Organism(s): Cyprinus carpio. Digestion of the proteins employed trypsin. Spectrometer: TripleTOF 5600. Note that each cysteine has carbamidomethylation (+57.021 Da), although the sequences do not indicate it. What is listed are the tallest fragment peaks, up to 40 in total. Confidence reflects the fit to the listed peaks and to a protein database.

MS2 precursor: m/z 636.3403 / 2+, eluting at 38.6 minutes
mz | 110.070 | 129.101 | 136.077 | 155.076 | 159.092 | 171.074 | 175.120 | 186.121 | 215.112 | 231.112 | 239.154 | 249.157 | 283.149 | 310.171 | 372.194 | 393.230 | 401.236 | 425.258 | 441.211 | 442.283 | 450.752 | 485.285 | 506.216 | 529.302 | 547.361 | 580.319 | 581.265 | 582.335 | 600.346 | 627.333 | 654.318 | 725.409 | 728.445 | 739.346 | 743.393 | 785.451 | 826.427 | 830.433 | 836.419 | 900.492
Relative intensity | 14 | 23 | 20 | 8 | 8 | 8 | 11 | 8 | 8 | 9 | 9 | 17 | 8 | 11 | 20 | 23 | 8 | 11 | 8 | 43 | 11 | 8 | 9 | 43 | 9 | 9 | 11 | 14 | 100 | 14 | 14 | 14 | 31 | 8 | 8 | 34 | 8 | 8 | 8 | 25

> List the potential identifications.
{"[-17.0265]-QFLDGKASPVAR": "99%"}

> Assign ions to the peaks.
600.346 = y6, 442.283 = y4, 529.302 = y5, 785.451 = y8, 728.445 = y7, 900.492 = y9, 393.230 = y8 2+, 372.194 = b3, 627.333 = precursor-H2O 2+, 582.335 = y6-H2O, 654.318 = b6-H2O, 450.752 = y9 2+, 175.120 = y1, 425.258 = y4-NH3, 231.112 = a2

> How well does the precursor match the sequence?
Using the theoretical m/z of 636.3408, one obtains an error of -0.7 ppm.

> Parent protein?
Keratin, type 1, gene 19d (A0A8C1URJ8), residues 107 to 118; number of other genes with the same peptide: 8.

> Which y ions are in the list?
y1, y4, y5, y6, y7, y8 and y9.

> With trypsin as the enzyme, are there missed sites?
Missed sites: 1, after K6.